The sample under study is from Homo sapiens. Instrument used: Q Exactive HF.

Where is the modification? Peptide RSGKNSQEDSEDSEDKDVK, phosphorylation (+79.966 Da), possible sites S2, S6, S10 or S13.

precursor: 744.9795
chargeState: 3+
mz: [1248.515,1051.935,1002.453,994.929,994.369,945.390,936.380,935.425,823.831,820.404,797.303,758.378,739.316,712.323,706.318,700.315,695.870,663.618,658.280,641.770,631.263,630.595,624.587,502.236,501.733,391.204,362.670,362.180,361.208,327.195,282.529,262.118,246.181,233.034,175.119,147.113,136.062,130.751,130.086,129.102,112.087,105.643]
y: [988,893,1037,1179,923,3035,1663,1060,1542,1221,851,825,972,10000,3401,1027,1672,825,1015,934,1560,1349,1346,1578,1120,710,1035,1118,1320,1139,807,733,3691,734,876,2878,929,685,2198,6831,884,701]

Ion evidence (y7 at 820.404 and y8 at 935.425) fits S10, not S13. It is S10, and not S6, that fits b9^2+ at 501.733, b7 at 758.378 and b9 at 1002.453. Ion(s) b9^2+ at 501.733, b7 at 758.378 and b9 at 1002.453: match for S10, no match for S2. The modification resides on S10; written in full, RSGKNSQEDS(ph)EDSEDKDVK.

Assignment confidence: secure, 98%
What each peak is: [(147.113, "y1"), (246.181, "y2"), (361.208, "y3"), (820.404, "y7"), (935.425, "y8"), (758.378, "b7"), (1002.453, "b9"), (501.733, "b9^2+"), (994.369, "b17^2+"), (129.102, "y1-H2O"), (130.086, "y1-NH3"), (1248.515, "y11-H3PO4"), (658.280, "b12-H3PO4^2+"), (823.831, "b15-H3PO4^2+"), (945.390, "b17-H3PO4^2+"), (994.929, "b18-H3PO4^2+"), (712.323, "parent-H3PO4^3+"), (112.087, "R-NH3 immonium")]